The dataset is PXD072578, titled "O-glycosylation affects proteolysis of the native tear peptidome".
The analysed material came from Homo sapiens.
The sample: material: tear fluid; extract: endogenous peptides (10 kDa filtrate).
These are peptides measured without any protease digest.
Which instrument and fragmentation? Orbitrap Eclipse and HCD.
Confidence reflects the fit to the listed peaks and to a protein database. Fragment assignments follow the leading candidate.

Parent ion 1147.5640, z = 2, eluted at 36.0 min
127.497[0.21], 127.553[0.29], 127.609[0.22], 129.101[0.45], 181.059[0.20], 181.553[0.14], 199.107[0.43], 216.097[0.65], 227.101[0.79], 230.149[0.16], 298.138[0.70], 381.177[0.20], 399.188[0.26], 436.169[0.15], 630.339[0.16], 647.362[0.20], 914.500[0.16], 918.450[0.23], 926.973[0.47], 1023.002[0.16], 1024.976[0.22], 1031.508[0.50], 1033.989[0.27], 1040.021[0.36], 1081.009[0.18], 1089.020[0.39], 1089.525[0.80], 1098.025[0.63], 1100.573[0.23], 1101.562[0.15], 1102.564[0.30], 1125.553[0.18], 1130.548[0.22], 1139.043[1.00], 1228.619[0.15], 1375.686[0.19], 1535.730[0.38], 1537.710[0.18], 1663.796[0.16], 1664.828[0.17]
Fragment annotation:
y5: 647.362
y14^2: 926.973
y16^2 +PE: 1040.021
b2 +SQ: 216.097
b16^2: 1024.976
b17^2 +K: 1089.020
y5-NH3: 630.339
y7-NH3: 914.500
y8-NH3: 1100.573
y9-NH3: 1228.619
y10-NH3: 1375.686
y11-NH3: 1535.730
y14-NH3^2: 918.450
y16-NH3^2: 1031.508
prec-NH3^2: 1139.043
internal PE-CO: 199.107
internal PE: 227.101
internal TK: 230.149
internal PEA: 298.138
internal PEAT: 399.188
b17^2 isotope: 1089.525
Assignment: SQPEATKC[Carbamidomethyl]FQWQRNMRKV (prob. 90%)
Calculated monoisotopic mass: 2293.1208 Da; Mass error: -3.2 ppm; Cleavages seen: 5 of 17; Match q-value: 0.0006; Protein: Lactotransferrin (LTF, P02788); Protein's organism: Homo sapiens; Neutral mass: 2293.113 Da; Order not shown by the fragments: S1-Q2, P3-E4, A5-R13, N14-R16